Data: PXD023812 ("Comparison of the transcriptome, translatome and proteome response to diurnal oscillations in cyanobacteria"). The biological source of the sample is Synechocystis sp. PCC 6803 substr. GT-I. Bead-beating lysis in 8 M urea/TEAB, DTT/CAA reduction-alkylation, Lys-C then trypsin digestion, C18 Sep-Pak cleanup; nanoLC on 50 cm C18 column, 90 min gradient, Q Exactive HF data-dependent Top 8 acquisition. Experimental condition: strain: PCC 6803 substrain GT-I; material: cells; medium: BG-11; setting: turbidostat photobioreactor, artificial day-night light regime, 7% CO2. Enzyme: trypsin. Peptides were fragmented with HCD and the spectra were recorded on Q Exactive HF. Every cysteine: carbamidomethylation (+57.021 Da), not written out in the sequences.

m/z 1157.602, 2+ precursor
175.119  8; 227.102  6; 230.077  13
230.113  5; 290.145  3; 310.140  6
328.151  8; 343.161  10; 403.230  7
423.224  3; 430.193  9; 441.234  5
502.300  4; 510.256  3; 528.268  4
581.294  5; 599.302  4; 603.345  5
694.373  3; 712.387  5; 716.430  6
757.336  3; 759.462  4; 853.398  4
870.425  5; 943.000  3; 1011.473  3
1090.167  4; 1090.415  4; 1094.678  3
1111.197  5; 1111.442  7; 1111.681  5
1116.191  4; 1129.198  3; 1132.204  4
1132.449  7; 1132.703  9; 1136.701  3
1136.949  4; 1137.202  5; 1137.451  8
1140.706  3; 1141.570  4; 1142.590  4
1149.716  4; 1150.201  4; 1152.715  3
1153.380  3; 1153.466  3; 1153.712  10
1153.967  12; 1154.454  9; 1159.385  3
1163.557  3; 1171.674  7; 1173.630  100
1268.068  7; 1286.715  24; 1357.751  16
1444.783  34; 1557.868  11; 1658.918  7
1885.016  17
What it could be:
#1 DNLSPETLSALPCTVLTVIDR | 0.99
Calculated mass: 2313.1886 Da | Intensity explained: 64% | Cleavages seen: 15 of 20 | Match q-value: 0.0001 | Species: Synechocystis sp. | Neutral mass: 2313.189 Da
Marked peaks:
175.119 y1 +R
290.145 y2 +D
403.230 y3 +I
502.300 y4 +V
603.345 y5 +T
716.430 y6 +L
1173.630 y10
1286.715 y11 +L
1357.751 y12 +A
1444.783 y13 +S
1557.868 y14 +L
1658.918 y15 +T
1885.016 y17 +PE
943.000 y17++
230.077 b2 +DN
343.161 b3 +L
430.193 b4 +S
757.336 b7 +PET
870.425 b8 +L
1141.570 b11 +SAL
853.398 b8-NH3
1011.473 b10-NH3
227.102 internal PE
310.140 internal PET-H2O
328.151 internal PET
441.234 internal PETL
528.268 internal PETLS
599.302 internal PETLSA